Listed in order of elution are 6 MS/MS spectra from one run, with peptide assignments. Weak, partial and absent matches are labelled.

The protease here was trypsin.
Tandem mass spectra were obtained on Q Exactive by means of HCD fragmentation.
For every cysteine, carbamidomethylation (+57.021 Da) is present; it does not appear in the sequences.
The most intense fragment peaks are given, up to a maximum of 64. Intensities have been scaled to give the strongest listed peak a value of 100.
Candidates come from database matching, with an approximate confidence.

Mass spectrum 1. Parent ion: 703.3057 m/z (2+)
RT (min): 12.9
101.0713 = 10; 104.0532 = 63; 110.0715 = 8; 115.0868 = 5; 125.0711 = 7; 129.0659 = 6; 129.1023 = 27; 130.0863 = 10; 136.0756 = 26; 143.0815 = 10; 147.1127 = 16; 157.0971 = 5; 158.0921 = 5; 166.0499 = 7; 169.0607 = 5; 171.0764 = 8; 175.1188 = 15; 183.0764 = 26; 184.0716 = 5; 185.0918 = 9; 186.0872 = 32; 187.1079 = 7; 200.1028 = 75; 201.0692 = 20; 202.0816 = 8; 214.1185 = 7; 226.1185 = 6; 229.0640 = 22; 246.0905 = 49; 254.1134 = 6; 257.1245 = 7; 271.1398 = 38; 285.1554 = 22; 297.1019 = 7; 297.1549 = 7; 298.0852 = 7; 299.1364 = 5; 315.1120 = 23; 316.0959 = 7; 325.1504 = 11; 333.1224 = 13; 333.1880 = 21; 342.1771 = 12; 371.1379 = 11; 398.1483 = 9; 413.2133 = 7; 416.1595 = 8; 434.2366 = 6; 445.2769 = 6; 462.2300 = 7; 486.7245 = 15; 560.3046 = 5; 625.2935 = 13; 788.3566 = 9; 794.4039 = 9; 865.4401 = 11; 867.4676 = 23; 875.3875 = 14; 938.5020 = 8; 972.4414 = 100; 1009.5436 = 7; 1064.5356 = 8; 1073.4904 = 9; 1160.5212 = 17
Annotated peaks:
| m/z | ion |
|---|---|
| 175.12 | y1 +R |
| 333.19 | y3 +GT |
| 462.23 | y4 +E |
| 625.29 | y5 +Y |
| 788.36 | y6 +Y |
| 875.39 | y7 +S |
| 972.44 | y8 +P |
| 486.72 | y8^2 |
| 1073.49 | y9 +T |
| 1160.52 | y10 +S |
| 246.09 | b2 +MN |
| 333.12 | b3 +S |
| 158.09 | y1-NH3 |
| 229.06 | b2-NH3 |
| 315.11 | b3-H2O |
| 316.10 | b3-NH3 |
| 416.16 | b4-H2O |
| 157.10 | internal-PS-CO |
| 184.07 | internal-NS-H2O |
| 185.09 | internal-PS |
| 202.08 | internal-NS |
| 104.05 | M immonium |
| 136.08 | Y immonium |
Peptide matches:
  MNSTPSYYEGTR [99%]
Matched intensity: 47% | Backbone bonds with an ion: 9 of 11 | Precursor neutral mass: 1404.597 Da
Probable co-eluting peptide: GQVLAAPGSIQTHK, charge 2, m/z 703.89; its peaks: y1 147.11, b2 186.09, b3 285.16, y8 867.47, y9 938.50, y10 1009.54

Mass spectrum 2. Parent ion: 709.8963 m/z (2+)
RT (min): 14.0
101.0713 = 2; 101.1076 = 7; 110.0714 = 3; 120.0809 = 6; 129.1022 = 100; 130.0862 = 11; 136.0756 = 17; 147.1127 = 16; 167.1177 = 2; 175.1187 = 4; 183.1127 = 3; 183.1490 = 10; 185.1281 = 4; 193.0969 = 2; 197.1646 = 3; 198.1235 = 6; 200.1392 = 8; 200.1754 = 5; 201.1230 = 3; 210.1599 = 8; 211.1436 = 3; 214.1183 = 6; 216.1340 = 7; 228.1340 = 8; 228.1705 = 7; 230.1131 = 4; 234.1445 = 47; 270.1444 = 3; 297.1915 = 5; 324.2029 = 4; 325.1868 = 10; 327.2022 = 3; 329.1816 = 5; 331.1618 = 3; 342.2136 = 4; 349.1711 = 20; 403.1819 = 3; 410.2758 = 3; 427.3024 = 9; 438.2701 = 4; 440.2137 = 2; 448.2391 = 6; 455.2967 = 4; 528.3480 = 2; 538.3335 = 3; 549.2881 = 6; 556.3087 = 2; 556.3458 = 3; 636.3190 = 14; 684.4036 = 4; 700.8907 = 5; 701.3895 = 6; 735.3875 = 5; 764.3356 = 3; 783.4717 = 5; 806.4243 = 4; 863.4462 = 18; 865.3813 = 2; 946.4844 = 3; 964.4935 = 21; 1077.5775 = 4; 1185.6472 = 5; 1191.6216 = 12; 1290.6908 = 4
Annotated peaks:
| m/z | ion |
|---|---|
| 147.11 | y1 +K |
| 234.14 | y2 +S |
| 349.17 | y3 +D |
| 448.24 | y4 +V |
| 549.29 | y5 +T |
| 636.32 | y6 +S |
| 735.39 | y7 +V |
| 806.42 | y8 +A |
| 863.45 | y9 +G |
| 964.49 | y10 +T |
| 1077.58 | y11 +L |
| 1191.62 | y12 +N |
| 1290.69 | y13 +V |
| 228.17 | b2 +KV |
| 342.21 | b3 +N |
| 455.30 | b4 +L |
| 556.35 | b5 +T |
| 684.40 | b7 +GA |
| 783.47 | b8 +V |
| 1185.65 | b12 |
| 129.10 | y1-H2O |
| 130.09 | y1-NH3 |
| 216.13 | y2-H2O |
| 331.16 | y3-H2O |
| 946.48 | y10-H2O |
| 210.16 | b2-H2O |
| 211.14 | b2-NH3 |
| 324.20 | b3-H2O |
| 325.19 | b3-NH3 |
| 438.27 | b4-NH3 |
| 538.33 | b5-H2O |
| 101.11 | a1 |
| 200.18 | a2 |
| 427.30 | a4 |
| 528.35 | a5 |
| 700.89 | p-H2O^2 |
| 183.11 | internal-TV-H2O |
| 200.14 | internal-NL-CO |
| 201.12 | internal-TV |
| 214.12 | internal-VN |
| 228.13 | internal-NL |
| 230.11 | internal-TGA |
| 327.20 | internal-VNL |
| 329.18 | internal-NLT |
| 403.18 | internal-STVD |
| 701.39 | p-H2O^2 13C |
Peptide matches:
  KVNLTGAVSTVDSK [99%]
Matched intensity: 85% | Backbone bonds with an ion: 13 of 13 | Precursor neutral mass: 1417.778 Da

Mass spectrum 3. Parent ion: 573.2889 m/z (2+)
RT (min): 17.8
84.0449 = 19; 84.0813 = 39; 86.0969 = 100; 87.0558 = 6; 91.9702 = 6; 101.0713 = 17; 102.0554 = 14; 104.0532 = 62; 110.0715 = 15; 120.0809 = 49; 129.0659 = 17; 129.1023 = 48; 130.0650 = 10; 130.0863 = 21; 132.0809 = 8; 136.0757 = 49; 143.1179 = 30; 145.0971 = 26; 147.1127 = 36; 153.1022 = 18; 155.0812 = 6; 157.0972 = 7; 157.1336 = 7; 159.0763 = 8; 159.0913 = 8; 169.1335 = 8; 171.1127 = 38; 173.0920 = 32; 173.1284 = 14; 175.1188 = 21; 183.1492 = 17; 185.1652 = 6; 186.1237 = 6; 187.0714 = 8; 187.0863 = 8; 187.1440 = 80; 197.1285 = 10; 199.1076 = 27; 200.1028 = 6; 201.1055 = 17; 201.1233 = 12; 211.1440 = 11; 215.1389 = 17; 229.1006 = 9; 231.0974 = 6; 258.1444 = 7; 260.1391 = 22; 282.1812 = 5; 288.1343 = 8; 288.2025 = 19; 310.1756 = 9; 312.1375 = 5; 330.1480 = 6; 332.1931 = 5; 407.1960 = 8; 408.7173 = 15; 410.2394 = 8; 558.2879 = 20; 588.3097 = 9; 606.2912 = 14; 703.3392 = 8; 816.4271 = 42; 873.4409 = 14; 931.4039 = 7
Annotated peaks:
| m/z | ion |
|---|---|
| 147.11 | y1 +K |
| 407.20 | y3 +ME |
| 606.29 | y5 +AQ |
| 816.43 | y7 +PI |
| 408.72 | y7^2 |
| 199.11 | b2 +TP |
| 330.15 | b3 +M |
| 129.10 | y1-H2O |
| 130.09 | y1-NH3 |
| 258.14 | y2-H2O |
| 312.14 | b3-H2O |
| 171.11 | a2 |
| 282.18 | internal-PIA |
| 410.24 | internal-PIAQ |
| 84.04 | E-H2O immonium |
| 84.08 | K-NH3 immonium |
| 86.10 | L/I immonium |
| 101.07 | Q immonium |
| 102.06 | E immonium |
| 104.05 | M immonium |
Peptide matches:
  TPMPIAQMEK [99%]
Matched intensity: 44% | Backbone bonds with an ion: 5 of 9 | Precursor neutral mass: 1144.563 Da

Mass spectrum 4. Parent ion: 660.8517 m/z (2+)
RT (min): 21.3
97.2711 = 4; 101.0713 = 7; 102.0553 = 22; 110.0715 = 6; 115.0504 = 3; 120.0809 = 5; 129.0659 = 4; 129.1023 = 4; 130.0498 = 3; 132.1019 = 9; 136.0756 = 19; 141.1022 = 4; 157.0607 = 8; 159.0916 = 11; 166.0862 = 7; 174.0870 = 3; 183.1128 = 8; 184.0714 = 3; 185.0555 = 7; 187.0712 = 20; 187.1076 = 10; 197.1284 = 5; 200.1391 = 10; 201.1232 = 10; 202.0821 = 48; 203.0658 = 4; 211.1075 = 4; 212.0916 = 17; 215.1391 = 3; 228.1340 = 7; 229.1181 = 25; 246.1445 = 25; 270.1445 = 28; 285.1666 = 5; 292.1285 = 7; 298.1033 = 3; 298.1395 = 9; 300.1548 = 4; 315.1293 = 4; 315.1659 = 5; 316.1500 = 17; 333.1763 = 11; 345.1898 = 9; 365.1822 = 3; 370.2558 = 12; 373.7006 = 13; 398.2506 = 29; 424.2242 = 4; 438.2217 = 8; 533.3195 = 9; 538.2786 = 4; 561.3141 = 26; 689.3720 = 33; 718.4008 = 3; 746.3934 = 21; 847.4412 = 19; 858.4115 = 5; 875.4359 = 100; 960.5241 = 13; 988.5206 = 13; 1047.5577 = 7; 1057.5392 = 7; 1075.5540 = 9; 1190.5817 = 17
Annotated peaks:
| m/z | ion |
|---|---|
| 132.10 | y1 +L |
| 246.14 | y2 +N |
| 333.18 | y3 +S |
| 285.17 | b3 +RGA |
| 398.25 | b4 +I |
| 561.31 | b5 +Y |
| 689.37 | b6 +Q |
| 345.19 | b6^2 |
| 746.39 | b7 +G |
| 373.70 | b7^2 |
| 875.44 | b8 +E |
| 438.22 | b8^2 |
| 988.52 | b9 +I |
| 1075.55 | b10 +S |
| 538.28 | b10^2 |
| 228.13 | y2-H2O |
| 229.12 | y2-NH3 |
| 315.17 | y3-H2O |
| 316.15 | y3-NH3 |
| 858.41 | b8-NH3 |
| 1057.54 | b10-H2O |
| 370.26 | a4 |
| 533.32 | a5 |
| 718.40 | a7 |
| 847.44 | a8 |
| 960.52 | a9 |
| 1047.56 | a10 |
| 129.07 | internal-GA |
| 174.09 | internal-SN-CO |
| 183.11 | internal-IS-H2O |
| 184.07 | internal-SN-H2O |
| 187.07 | internal-GE |
| 201.12 | internal-IS |
| 202.08 | internal-SN |
| 292.13 | internal-YQ |
| 300.15 | internal-GEI |
| 315.13 | internal-QGE |
| 101.07 | Q immonium |
| 102.06 | E immonium |
| 136.08 | Y immonium |
Peptide matches:
  RGAIYQGEISNL [99%]
Matched intensity: 77% | Backbone bonds with an ion: 9 of 11 | Precursor neutral mass: 1319.689 Da

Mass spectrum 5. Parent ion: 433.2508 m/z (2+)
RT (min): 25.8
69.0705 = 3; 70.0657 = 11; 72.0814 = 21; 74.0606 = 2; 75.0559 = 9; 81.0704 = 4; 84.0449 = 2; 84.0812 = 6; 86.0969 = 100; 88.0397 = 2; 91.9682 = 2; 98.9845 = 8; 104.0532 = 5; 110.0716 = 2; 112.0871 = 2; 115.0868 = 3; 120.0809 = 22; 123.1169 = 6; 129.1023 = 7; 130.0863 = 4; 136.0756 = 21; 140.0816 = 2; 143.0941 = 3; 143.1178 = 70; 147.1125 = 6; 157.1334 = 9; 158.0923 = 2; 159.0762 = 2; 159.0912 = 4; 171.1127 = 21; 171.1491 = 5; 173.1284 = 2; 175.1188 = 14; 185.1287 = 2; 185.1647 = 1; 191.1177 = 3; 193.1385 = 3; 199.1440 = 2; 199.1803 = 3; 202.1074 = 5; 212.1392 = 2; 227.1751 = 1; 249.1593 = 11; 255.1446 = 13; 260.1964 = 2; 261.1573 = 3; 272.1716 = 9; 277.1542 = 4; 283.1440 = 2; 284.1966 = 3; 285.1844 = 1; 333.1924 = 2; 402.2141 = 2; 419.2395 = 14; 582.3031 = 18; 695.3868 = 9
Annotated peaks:
| m/z | ion |
|---|---|
| 175.12 | y1 +R |
| 272.17 | y2 +P |
| 419.24 | y3 +F |
| 582.30 | y4 +Y |
| 695.39 | y5 +I |
| 171.11 | b2 +LG |
| 284.20 | b3 +I |
| 158.09 | y1-NH3 |
| 255.14 | y2-NH3 |
| 402.21 | y3-NH3 |
| 283.14 | y4-NH3^2 |
| 143.12 | a2 |
| 249.16 | internal-IY-CO |
| 277.15 | internal-IY |
| 70.07 | P immonium |
| 86.10 | L/I immonium |
| 112.09 | R-NH3 immonium |
| 120.08 | F immonium |
| 136.08 | Y immonium |
Peptide matches:
  LGIYFPR [40%]
  IGIYFPR [40%]
Precursor neutral mass: 864.487 Da

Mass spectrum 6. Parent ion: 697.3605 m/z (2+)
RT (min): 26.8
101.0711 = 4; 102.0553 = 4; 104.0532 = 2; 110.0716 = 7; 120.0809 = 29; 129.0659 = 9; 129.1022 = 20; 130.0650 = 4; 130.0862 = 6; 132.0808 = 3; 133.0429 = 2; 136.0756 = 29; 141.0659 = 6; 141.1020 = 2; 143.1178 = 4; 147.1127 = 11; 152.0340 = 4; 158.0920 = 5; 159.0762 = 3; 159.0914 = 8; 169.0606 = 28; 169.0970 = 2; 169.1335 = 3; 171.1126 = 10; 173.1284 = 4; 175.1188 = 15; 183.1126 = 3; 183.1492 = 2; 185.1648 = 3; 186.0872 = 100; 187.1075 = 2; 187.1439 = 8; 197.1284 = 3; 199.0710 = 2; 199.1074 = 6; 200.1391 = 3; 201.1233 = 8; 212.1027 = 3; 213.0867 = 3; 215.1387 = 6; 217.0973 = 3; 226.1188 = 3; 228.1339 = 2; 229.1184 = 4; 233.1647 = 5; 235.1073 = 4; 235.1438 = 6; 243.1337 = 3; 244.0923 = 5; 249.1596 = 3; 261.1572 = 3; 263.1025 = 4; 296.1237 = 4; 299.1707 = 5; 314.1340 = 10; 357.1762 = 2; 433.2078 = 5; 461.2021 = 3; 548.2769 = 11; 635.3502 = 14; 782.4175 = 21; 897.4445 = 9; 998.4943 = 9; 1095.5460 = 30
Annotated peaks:
| m/z | ion |
|---|---|
| 175.12 | y1 +R |
| 635.35 | y5 |
| 782.42 | y6 +F |
| 897.44 | y7 +D |
| 998.49 | y8 +T |
| 1095.55 | y9 +P |
| 548.28 | y9^2 |
| 186.09 | b2 +GQ |
| 299.17 | b3 +I |
| 169.06 | b2-NH3 |
| 158.09 | a2 |
| 171.11 | internal-PT-CO |
| 173.13 | internal-TV-CO |
| 183.11 | internal-TV-H2O |
| 199.11 | internal-PT |
| 201.12 | internal-TV |
| 235.11 | internal-DF-CO |
| 263.10 | internal-DF |
| 296.12 | internal-PTD-H2O |
| 314.13 | internal-PTD |
| 461.20 | internal-PTDF |
| 101.07 | Q immonium |
| 120.08 | F immonium |
| 136.08 | Y immonium |
Peptide matches:
  GQIPTDFPYTVR [99%]
Matched intensity: 67% | Backbone bonds with an ion: 7 of 11 | Precursor neutral mass: 1392.706 Da